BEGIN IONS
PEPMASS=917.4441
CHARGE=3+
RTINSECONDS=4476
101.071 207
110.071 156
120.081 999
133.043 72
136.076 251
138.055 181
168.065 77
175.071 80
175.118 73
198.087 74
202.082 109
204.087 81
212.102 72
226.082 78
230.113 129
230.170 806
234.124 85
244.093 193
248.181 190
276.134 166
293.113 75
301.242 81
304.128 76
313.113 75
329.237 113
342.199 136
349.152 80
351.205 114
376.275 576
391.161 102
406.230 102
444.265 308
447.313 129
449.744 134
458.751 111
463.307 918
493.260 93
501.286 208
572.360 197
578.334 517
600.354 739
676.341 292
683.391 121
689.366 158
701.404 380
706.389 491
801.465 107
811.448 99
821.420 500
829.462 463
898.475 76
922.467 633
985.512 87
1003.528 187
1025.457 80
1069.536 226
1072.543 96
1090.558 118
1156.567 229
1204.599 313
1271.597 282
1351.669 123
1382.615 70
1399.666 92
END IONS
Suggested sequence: (+229.16)-VDGVTQSSSNFQN(+0.98)SFTDQDSK(+229.16) (prob. 98%)
Monoisotopic mass: 2749.3084 Da
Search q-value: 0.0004
Order not shown by the fragments: none
Fragment ions: imm Q (101.071) | imm F (120.081) | internal SS (175.071) | internal SN (202.082) | internal TQ-H2O (212.102) | internal TQ (230.113) | cleaved tag (230.170) | internal QN(+0.98) (244.093) | internal FQ (276.134) | a1 (301.242) | b1 (329.237) | internal SNF (349.152) | y1 (376.275) | internal FQN(+0.98) (391.161) | b2 (444.265) | y2 (463.307) | b3 (501.286) | a4 (572.360) | y3 (578.334) | b4 (600.354) | b5-H2O (683.391) | y4-NH3 (689.366) | b5 (701.404) | y4 (706.389) | a6 (801.465) | b6-H2O (811.448) | y5 (821.420) | b6 (829.462) | b7-H2O (898.475) | y6 (922.467) | b8-H2O (985.512) | b8 (1003.528) | y16^2+ (1025.457) | y7 (1069.536) | b9-H2O (1072.543) | b9 (1090.558) | y8 (1156.567) | b10 (1204.599) | y9 (1271.597) | b11 (1351.669) | y10-NH3 (1382.615)

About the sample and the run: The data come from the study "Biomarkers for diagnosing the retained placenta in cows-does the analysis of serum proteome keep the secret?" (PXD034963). Species sampled: Bos taurus. Recorded for this sample: material: serum; time: 12-24 h after calving; mixed groups: retained placenta and physiologic puerperium samples plus pooled internal standard. Protein digestion was performed with trypsin. The measurements were made on Q Exactive.